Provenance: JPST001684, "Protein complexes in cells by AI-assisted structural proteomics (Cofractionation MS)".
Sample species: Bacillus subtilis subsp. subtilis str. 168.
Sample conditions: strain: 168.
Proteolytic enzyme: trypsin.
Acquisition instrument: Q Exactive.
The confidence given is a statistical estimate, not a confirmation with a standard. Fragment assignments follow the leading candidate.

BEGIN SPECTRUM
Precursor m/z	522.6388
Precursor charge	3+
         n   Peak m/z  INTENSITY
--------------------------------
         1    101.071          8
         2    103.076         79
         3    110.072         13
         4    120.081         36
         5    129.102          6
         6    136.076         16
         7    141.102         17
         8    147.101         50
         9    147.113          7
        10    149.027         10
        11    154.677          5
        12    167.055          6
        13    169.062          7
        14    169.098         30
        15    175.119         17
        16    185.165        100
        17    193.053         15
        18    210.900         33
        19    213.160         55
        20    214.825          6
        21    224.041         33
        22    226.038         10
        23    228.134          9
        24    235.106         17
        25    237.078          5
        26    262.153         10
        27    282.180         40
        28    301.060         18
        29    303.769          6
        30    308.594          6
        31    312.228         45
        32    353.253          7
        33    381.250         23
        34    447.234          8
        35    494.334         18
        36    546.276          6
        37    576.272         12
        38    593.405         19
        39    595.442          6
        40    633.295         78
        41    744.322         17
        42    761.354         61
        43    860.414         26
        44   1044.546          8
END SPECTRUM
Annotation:
ion	m/z
y1	175.119
y2	262.153
y4	447.234
y5	576.272
y6	633.295
y7	761.354
y8	860.414
y10	1044.546
b2	213.160
b3	312.228
b6	593.405
y7-NH3	744.322
a2	185.165
internal PA-CO	141.102
internal PA	169.098
internal VQ	228.134
internal LPA	282.180
internal VLPA	381.250
imm Q	101.071
Interpretation: VIVLPALVQGENASR [0.99]
PTMs: none; Molecular formula: C69H120N20O21; Share of listed intensity explained: 58%; Backbone bonds with an ion: 11 of 14; Protein: Exodeoxyribonuclease 7 large subunit (xseA, P54521); Position in protein: 168-182; Protein's organism: Bacillus subtilis; Order not fixed by the main ion series: V1-I2, L4-P5, N12-A13